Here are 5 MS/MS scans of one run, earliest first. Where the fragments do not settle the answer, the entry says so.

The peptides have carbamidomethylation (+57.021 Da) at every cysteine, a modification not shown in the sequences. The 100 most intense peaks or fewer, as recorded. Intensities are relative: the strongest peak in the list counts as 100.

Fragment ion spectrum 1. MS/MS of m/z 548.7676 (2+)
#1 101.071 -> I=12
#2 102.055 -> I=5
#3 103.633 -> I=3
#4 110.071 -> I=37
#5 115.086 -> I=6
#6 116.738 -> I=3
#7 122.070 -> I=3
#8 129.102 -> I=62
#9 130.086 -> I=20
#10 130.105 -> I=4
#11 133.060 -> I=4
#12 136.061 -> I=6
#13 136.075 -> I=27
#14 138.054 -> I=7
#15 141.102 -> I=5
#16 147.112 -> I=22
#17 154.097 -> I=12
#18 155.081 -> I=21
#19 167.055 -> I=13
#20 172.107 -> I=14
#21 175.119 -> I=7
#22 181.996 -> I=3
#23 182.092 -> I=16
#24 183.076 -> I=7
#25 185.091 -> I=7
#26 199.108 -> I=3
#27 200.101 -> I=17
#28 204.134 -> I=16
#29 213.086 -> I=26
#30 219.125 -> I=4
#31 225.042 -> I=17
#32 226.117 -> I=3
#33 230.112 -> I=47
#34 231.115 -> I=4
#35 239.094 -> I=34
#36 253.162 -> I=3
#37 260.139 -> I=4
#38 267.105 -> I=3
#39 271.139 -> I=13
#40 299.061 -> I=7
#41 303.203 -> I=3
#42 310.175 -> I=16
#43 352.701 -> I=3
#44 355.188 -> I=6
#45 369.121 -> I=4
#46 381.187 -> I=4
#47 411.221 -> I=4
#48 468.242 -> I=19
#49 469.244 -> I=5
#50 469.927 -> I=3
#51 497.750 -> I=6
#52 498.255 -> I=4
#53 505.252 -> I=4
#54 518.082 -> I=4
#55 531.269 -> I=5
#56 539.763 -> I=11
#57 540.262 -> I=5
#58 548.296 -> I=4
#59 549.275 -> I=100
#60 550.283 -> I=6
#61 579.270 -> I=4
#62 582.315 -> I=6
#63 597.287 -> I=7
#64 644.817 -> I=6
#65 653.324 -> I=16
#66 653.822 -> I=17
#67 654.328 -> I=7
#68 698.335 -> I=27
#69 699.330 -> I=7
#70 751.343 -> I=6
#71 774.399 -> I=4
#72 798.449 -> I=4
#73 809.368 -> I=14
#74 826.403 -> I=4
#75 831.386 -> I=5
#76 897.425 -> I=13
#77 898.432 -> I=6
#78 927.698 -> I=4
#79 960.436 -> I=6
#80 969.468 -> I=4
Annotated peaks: 147.11: y1, 310.18: y2, 411.22: y3, 468.24: y4, 597.29: y5, 698.34: y6, 826.40: y7, 897.43: y8, 200.10: b2, 271.14: b3, 129.10: y1-H2O, 130.09: y1-NH3, 579.27: y5-H2O, 809.37: y7-NH3, 182.09: b2-H2O, 183.08: b2-NH3, 381.19: b4-H2O, 101.07: a1, 172.11: a2, 539.76: precursor-H2O^2+, 102.06: immonium E, 136.08: immonium Y, 130.11: y1-H2O iso1, 469.24: y4 iso1, 540.26: precursor-H2O^2+ iso1, 898.43: y8 iso1
Possible sequences:
1) QAAQTEGTYK, probability 0.99
Modified residues: none
Formula: C46H73N13O18
Protein's organism: Bacillus subtilis
Measured neutral mass: 1095.521 Da
Order not shown by the fragments: Q1-A2

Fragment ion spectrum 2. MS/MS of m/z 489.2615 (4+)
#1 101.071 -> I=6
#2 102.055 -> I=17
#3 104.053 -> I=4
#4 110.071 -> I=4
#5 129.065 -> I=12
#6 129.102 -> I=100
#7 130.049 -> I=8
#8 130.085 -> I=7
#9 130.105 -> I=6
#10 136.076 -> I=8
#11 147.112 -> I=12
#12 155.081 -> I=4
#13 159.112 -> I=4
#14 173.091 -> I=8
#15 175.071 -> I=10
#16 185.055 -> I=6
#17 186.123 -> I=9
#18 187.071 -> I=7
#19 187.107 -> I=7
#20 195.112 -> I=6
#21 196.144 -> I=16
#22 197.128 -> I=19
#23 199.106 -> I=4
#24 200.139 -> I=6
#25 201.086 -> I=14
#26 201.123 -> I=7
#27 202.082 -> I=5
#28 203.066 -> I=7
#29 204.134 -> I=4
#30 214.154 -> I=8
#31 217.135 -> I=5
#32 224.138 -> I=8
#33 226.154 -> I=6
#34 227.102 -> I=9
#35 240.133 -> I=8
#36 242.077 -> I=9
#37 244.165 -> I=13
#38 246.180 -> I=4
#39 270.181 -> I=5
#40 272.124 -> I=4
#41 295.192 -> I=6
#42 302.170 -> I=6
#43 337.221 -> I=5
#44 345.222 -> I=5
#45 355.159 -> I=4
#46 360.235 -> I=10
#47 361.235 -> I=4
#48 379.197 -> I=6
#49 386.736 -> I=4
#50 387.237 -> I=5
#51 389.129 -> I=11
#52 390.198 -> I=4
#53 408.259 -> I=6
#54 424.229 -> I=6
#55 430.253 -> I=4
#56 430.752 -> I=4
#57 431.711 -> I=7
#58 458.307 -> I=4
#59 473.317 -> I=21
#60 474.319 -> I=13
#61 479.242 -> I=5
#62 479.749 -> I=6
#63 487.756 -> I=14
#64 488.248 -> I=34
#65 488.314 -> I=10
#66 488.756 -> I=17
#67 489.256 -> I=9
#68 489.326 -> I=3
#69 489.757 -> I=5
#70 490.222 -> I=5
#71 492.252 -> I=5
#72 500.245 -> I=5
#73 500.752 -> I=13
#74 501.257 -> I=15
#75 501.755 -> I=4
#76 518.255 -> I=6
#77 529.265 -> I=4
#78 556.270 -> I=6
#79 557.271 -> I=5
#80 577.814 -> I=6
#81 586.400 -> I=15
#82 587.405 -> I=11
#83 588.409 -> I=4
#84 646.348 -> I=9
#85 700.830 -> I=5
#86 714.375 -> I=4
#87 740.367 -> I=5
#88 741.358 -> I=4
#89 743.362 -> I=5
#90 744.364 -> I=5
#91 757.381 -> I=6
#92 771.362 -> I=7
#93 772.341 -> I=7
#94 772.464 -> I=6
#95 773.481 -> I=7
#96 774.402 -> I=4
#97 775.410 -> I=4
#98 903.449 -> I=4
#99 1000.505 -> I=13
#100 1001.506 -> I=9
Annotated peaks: 147.11: y1, 390.20: y3, 518.26: y4, 646.35: y5, 774.40: y6, 903.45: y7, 1000.51: y8, 500.75: y8^2+, 700.83: y12^2+, 129.10: y1-H2O, 130.09: y1-NH3, 500.25: y4-H2O, 757.38: y6-NH3, 379.20: y6-NH3^2+, 492.25: y8-NH3^2+, 556.27: y9-H2O^2+, 224.14: b2-H2O, 337.22: b3-H2O, 408.26: b4-H2O, 101.07: a1, 214.15: a2, 489.26: precursor^4+, 102.06: immonium E, 130.11: y1-H2O iso1, 501.26: y8^2+ iso1, 501.76: y8^2+ iso2, 775.41: y6 iso1, 1001.51: y8 iso1
Possible sequences:
1) QILAKAEAEPEQKQNEK, probability 0.99
Modified residues: none
Formula: C83H140N24O30
Protein's organism: Bacillus subtilis
Measured neutral mass: 1953.017 Da
Order not shown by the fragments: Q1-K5, A6-E9, N15-E16

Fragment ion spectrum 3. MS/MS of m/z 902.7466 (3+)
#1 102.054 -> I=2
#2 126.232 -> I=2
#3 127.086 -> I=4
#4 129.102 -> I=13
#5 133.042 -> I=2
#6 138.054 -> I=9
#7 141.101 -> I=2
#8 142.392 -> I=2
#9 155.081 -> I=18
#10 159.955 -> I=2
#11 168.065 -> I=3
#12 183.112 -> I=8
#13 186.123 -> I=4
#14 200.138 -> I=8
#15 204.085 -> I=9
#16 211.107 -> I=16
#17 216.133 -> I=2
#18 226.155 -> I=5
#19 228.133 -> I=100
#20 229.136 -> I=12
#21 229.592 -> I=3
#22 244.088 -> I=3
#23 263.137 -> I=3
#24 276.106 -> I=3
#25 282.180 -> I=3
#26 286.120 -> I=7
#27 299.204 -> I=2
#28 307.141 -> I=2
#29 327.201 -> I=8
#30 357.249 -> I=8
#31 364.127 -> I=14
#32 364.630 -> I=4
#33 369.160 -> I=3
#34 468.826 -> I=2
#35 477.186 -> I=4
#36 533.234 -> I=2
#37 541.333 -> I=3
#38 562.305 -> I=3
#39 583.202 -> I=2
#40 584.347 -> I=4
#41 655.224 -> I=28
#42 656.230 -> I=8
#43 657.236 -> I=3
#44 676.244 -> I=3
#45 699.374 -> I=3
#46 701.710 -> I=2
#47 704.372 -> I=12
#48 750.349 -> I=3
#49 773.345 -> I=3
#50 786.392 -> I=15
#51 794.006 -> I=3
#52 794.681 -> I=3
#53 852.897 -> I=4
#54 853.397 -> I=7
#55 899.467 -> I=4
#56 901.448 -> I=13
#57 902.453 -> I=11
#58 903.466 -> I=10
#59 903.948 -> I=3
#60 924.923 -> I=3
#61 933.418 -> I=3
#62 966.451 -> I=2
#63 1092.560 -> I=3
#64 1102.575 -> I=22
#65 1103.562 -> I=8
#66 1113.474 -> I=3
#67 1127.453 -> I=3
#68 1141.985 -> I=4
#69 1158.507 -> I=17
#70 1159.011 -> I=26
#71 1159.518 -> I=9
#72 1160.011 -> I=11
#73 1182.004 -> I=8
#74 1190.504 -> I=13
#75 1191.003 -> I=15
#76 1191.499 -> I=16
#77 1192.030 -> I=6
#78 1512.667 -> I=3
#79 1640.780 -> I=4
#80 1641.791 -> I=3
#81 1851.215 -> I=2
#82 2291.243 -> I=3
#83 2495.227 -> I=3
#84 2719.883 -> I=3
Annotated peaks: 307.14: y2, 562.31: y4, 699.37: y5, 786.39: y6, 899.47: y7, 852.90: y14^2+, 1113.47: y18^2+, 1141.99: y19^2+, 1190.50: y20^2+, 794.01: y20^3+, 228.13: b2, 327.20: b3, 129.10: y1-H2O, 1640.78: y14-CH4SO, 1158.51: y20-CH4SO^2+, 1182.00: y20-NH3^2+, 211.11: b2-NH3, 1192.03: b21-NH3^2+, 200.14: a2, 299.20: a3, 286.12: int PGM, 102.05: immonium E, 133.04: immonium C(cam), 229.14: b2 iso1, 853.40: y14^2+ iso1, 1159.01: y20-CH4SO^2+ iso1, 1159.52: y20-CH4SO^2+ iso2, 1160.01: y20-CH4SO^2+ iso3, 1191.00: y20^2+ iso1, 1191.50: y20^2+ iso2, 1641.79: y14-CH4SO iso1
Possible sequences:
1) LNVPGMTECPSCGEM[Oxidation]KLSHRVCK, probability 0.65
2) LNVPGM[Oxidation]TECPSCGEMKLSHRVCK, probability 0.25
Same sequence; the site is what is uncertain.
Protein's organism: Bacillus subtilis
Measured neutral mass: 2705.218 Da

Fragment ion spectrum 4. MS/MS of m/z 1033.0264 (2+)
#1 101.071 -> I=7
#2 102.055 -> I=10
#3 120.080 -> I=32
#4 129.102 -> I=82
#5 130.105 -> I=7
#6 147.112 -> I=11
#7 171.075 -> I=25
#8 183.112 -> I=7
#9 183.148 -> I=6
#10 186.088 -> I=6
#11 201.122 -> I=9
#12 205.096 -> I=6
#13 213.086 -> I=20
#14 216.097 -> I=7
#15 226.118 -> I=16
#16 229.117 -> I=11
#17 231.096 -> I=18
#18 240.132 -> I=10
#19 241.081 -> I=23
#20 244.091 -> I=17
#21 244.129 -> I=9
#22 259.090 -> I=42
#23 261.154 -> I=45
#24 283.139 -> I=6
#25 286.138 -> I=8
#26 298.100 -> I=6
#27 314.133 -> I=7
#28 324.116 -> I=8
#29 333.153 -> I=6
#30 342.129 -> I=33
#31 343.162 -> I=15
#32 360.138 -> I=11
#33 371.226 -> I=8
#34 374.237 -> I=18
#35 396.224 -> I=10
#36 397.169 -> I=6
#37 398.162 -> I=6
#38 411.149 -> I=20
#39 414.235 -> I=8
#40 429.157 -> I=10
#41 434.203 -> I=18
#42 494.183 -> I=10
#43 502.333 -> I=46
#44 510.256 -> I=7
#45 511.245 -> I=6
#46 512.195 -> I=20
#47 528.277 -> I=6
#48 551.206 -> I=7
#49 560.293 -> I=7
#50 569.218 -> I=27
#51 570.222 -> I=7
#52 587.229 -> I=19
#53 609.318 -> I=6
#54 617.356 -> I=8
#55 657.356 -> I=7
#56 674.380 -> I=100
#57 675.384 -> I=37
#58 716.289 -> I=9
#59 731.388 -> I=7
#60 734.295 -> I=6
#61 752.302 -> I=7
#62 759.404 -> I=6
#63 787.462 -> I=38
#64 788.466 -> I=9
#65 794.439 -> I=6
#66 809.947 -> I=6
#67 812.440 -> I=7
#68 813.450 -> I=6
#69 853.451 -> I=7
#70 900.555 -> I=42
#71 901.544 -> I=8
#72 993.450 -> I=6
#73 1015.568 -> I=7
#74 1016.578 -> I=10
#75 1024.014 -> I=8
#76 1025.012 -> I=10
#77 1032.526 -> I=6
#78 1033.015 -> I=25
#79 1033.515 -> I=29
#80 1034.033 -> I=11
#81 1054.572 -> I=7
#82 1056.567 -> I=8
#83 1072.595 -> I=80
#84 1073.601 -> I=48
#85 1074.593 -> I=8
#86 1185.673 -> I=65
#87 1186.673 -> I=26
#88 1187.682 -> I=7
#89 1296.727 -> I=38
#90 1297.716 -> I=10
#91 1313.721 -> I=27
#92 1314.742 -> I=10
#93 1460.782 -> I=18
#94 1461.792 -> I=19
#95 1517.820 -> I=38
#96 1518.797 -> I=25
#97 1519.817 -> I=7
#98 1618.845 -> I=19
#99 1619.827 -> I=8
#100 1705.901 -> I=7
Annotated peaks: 147.11: y1, 261.15: y2, 374.24: y3, 502.33: y4, 617.36: y5, 674.38: y6, 787.46: y7, 900.56: y8, 1015.57: y9, 1072.60: y10, 1185.67: y11, 1313.72: y12, 1460.78: y13, 1517.82: y14, 759.40: y14^2+, 1618.85: y15, 809.95: y15^2+, 1705.90: y16, 853.45: y16^2+, 259.09: b2, 360.14: b3, 752.30: b7, 993.45: b9, 129.10: y1-H2O, 244.13: y2-NH3, 657.36: y6-NH3, 1054.57: y10-H2O, 1296.73: y12-NH3, 241.08: b2-H2O, 342.13: b3-H2O, 429.16: b4-H2O, 587.23: b6-H2O, 734.30: b7-H2O, 102.06: a1, 231.10: a2, 1024.01: precursor-H2O^2+, 1033.02: precursor^2+, 201.12: int DL-CO, 205.10: int GF, 229.12: int DL, 286.14: int LGD, 333.15: int GFQ, 414.24: int IGDK, 434.20: int TGFQ, 101.07: immonium Q, 120.08: immonium F, 130.11: y1-H2O iso1, 675.38: y6 iso1, 788.47: y7 iso1, 1033.52: precursor^2+ iso1, 1073.60: y10 iso1, 1186.67: y11 iso1, 1187.68: y11 iso2, 1461.79: y13 iso1
Possible sequences:
1) EETSTGFQLGDLIGDKLNK, probability 0.99
Modified residues: none
Formula: C89H145N23O33
Protein's organism: Bacillus subtilis
Measured neutral mass: 2064.038 Da
Order not shown by the fragments: none

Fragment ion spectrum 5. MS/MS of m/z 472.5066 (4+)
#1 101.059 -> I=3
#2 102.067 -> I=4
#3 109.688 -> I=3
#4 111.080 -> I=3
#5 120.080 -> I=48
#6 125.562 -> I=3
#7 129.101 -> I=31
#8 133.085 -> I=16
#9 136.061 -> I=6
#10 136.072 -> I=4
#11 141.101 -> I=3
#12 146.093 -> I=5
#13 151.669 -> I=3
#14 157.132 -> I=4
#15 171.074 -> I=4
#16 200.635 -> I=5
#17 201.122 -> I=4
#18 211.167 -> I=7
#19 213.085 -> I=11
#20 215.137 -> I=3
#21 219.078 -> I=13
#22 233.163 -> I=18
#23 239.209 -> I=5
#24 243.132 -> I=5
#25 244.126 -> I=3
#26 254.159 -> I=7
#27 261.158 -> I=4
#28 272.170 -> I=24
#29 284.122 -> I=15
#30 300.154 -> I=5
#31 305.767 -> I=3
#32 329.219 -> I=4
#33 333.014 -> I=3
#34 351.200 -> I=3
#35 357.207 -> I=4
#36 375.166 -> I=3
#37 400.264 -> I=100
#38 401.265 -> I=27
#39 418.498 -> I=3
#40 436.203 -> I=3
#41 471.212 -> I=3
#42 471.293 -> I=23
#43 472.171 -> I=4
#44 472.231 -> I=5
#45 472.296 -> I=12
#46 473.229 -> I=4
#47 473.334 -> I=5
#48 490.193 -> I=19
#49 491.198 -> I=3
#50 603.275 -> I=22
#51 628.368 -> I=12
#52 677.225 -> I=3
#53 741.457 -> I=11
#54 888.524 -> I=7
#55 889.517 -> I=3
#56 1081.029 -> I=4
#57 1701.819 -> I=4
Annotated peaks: 400.26: y3, 200.64: y3^2+, 628.37: y5, 741.46: y6, 888.52: y7, 375.17: b3, 490.19: b4, 603.28: b5, 129.10: y1-H2O, 219.08: a2, 213.09: int PD, 233.16: int LF-CO, 244.13: int KD, 254.16: int PR, 261.16: int LF, 284.12: int PDA, 300.15: int DAL, 357.21: int KDL, 120.08: immonium F, 401.27: y3 iso1, 491.20: b4 iso1
Possible sequences:
1) DMKDLPDALFIIDPRK, probability 0.90
Modified residues: none
Formula: C85H139N21O25S
Protein's organism: Bacillus subtilis
Measured neutral mass: 1885.997 Da
Order not shown by the fragments: D1-K3, P6-L9, I12-D13, P14-K16

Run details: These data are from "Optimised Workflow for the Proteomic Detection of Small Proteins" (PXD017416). Sample source (organism): Bacillus subtilis subsp. subtilis str. 168. Sample details: strain: 168 trp+; material: cells (intracellular proteins); extract: Lys-C digest; method: Q Exactive, HCD. Peptides were fragmented with HCD.